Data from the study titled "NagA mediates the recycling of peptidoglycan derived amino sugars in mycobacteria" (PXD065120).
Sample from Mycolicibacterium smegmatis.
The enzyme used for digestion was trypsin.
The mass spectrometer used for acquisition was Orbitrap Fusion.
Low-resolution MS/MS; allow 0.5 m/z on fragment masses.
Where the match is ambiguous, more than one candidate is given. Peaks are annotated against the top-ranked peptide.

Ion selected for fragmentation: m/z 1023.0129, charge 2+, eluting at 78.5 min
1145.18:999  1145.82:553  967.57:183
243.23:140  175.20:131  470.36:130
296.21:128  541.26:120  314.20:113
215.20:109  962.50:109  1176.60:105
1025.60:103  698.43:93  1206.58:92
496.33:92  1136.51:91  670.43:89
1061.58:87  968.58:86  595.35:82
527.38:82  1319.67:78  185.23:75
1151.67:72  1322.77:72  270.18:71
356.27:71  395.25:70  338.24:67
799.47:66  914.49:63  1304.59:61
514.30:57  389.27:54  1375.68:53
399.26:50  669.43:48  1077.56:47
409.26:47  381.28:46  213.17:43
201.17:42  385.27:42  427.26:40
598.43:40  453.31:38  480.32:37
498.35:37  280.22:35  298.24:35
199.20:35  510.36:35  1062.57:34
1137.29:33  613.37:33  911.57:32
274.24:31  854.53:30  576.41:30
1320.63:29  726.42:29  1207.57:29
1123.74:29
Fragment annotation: 175.20 -> y1 +R; 389.27 -> y3 +TL; 962.50 -> y8; 1077.56 -> y9 +D; 1206.58 -> y10 +E; 1319.67 -> y11 +I; 213.17 -> b2 +DP; 314.20 -> b3 +T; 514.30 -> b5 +VT; 613.37 -> b6 +V; 726.42 -> b7 +L; 968.58 -> b9 +IE; 270.18 -> y2-H2O; 296.21 -> b3-H2O; 395.25 -> b4-H2O; 496.33 -> b5-H2O; 595.35 -> b6-H2O; 185.23 -> a2; 385.27 -> a4; 698.43 -> a7; 1207.57 -> y10 isotope; 1320.63 -> y11 isotope
Rank 1: DPTVTVLIEDGHTYDTLR
Confidence in the match: 0.99
Mods: none | Formula: C89H141N23O32 | Precursor mass error: -0.0 ppm | Intensity explained: 28% | Backbone bonds with an ion: 10 of 17 | Protein match: Pyridoxamine 5'-phosphate oxidase family protein (MSMEG_0048, A0QNH8) | Species: Mycolicibacterium smegmatis | Measured neutral mass: 2044.011 Da | Order not shown by the fragments: D1-P2, V4-T5, G11-D15, T16-L17